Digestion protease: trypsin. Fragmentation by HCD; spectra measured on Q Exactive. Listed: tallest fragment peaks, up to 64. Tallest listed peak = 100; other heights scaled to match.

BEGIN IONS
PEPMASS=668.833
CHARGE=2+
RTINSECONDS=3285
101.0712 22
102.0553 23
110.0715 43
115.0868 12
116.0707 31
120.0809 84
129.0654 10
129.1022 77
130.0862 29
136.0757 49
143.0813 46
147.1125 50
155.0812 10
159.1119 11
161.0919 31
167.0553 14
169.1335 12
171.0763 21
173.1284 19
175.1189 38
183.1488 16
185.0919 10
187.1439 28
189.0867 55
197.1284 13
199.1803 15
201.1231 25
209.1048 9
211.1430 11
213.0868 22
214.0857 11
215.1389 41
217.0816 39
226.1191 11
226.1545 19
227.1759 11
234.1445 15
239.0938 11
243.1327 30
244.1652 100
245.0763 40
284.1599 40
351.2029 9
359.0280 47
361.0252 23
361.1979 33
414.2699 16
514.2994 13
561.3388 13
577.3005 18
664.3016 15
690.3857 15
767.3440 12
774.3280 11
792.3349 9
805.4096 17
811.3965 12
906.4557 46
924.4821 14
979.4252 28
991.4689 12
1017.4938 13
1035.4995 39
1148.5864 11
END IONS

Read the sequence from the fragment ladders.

The precursor at m/z 668.833 with charge 2+ has a neutral mass of 1335.651 Da.

y series, C-terminal end first, starting from the mass of water plus a proton (19.018):
y1 147.1125: +128.0947 = K
y2 244.1652: +97.0527 = P
y4 414.2699: +170.1047 = a gap consistent with A + V, or G + L/I
y5 561.3388: +147.0689 = F
y6 690.3857: +129.0469 = E
y7 805.4096: +115.0239 = D
y8 906.4557: +101.0461 = T
y9 1035.4995: +129.0438 = E
y10 1148.5864: +113.0869 = L/I
MH+ - last y ion: 188.07 = a gap consistent with G + M, or S + T

Combined: [188.07]LETDEF[170.1047]PK. These steps give only the mass of each gap. L is written for L/I.

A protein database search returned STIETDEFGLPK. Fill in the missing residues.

- ST: calculated 188.080, observed 188.07
- GL: calculated 170.106, observed 170.1047
The peptide's calculated mass is 1335.656 Da.

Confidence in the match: almost certain
Peak annotations: 102.0553 [imm(E)], 120.0809 [imm(F)], 129.1022 [y1-H2O+], 130.0862 [y1-NH3+], 147.1125 [y1+], 161.0919 [a2+], 171.0763 [b2-H2O+], 189.0867 [b2+], 226.1545 [y2-H2O+], 244.1652 [y2+], 284.1599 [b3-H2O+], 414.2699 [y4+], 561.3388 [y5+], 690.3857 [y6+], 805.4096 [y7+], 906.4557 [y8+], 1017.4938 [y9-H2O+], 1035.4995 [y9+], 1148.5864 [y10+]